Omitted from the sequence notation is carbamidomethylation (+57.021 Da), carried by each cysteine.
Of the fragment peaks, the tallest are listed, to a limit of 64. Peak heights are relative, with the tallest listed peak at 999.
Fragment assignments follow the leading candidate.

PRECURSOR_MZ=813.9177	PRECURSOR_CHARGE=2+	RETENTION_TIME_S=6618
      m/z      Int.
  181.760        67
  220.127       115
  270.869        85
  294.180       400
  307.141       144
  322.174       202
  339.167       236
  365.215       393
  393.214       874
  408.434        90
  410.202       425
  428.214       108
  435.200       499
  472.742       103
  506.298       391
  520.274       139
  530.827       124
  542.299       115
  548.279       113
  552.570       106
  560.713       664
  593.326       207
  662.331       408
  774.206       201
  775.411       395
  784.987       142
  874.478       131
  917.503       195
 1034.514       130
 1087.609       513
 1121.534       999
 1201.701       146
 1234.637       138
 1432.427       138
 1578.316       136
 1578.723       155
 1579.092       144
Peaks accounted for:
ion	m/z
y2	307.141
y4	435.200
y5	548.279
y6	662.331
y7	775.411
y8	874.478
y9	1034.514
y10	1121.534
y11	1234.637
b3	322.174
b4	393.214
b5	506.298
b6	593.326
a3	294.180
a4	365.215
Suggested sequence: [-17.0265]-QPIALSCVLNIGACK
Confidence: 0.99
Monoisotopic mass: 1625.8269 Da
Intensity explained: 57%
Species: Homo sapiens
Observed mass: 1625.821 Da
Order not shown by the fragments: Q1-I3, G12-A13, C14-K15

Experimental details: The sample was sourced from Homo sapiens. Recorded for this sample: strain: NB4; material: cells; medium: RPMI-1640; method: label-free nanoLC-MS/MS, Q Exactive, Top10 HCD. Frag. method: HCD.